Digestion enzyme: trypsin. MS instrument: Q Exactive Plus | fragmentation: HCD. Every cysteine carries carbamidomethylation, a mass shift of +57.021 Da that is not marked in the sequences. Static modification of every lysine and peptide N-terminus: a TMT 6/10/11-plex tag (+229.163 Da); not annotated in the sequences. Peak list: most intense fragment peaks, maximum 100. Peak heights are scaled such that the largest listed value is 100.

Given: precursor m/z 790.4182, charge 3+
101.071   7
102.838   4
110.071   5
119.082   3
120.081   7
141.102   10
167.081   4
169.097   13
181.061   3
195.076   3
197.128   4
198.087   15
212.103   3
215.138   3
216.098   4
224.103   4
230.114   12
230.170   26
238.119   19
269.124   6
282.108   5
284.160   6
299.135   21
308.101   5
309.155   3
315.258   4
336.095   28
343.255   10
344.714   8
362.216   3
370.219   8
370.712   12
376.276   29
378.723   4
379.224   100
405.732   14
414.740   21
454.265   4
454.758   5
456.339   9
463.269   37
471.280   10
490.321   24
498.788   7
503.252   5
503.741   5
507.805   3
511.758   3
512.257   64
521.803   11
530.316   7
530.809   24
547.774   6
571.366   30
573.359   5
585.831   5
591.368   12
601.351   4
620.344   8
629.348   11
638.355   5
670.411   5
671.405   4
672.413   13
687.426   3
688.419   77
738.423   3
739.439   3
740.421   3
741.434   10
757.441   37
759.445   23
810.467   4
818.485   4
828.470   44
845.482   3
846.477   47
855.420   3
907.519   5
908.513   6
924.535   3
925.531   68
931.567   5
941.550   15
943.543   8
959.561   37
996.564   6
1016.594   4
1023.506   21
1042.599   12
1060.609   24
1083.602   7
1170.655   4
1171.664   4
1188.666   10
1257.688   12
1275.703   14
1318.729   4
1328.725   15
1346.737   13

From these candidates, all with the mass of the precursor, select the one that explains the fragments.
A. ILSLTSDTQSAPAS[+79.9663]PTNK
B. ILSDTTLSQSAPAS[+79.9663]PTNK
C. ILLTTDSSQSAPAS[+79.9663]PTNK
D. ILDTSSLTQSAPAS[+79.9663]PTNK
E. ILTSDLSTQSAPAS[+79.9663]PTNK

Answer: D
Matched b and y ions per candidate: 16 for A, 16 for B, 15 for C, 20 for D and 17 for E.

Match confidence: high, 99%
What each peak is:
376.276	y1
490.321	y2
591.368	y3
688.419	y4
344.714	y4(2+)
855.420	y5
1023.506	y7
512.257	y7(2+)
547.774	y8(2+)
343.255	b1
456.339	b2
571.366	b3
672.413	b4
759.445	b5
846.477	b6
959.561	b7
1060.609	b8
1188.666	b9
1275.703	b10
1346.737	b11
573.359	y3-H2O
670.411	y4-H2O
757.441	y5-H3PO4
379.224	y5-H3PO4(2+)
414.740	y6-H3PO4(2+)
925.531	y7-H3PO4
463.269	y7-H3PO4(2+)
503.252	y7-H2O(2+)
503.741	y7-NH3(2+)
996.564	y8-H3PO4
498.788	y8-H3PO4(2+)
1083.602	y9-H3PO4
741.434	b5-H2O
828.470	b6-H2O
941.550	b7-H2O
1042.599	b8-H2O
1170.655	b9-H2O
1257.688	b10-H2O
1328.725	b11-H2O
315.258	a1
818.485	a6
931.567	a7
141.102	internal AP-CO
169.097	internal AP
197.128	internal LT-H2O
198.087	internal QS-H2O
212.103	internal TQ-H2O
215.138	internal LT
216.098	internal QS
230.114	internal TQ
336.095	internal PAS[+79.9663]
101.071	Imm-Q
230.170	cleaved tag
1171.664	b9-H2O iso1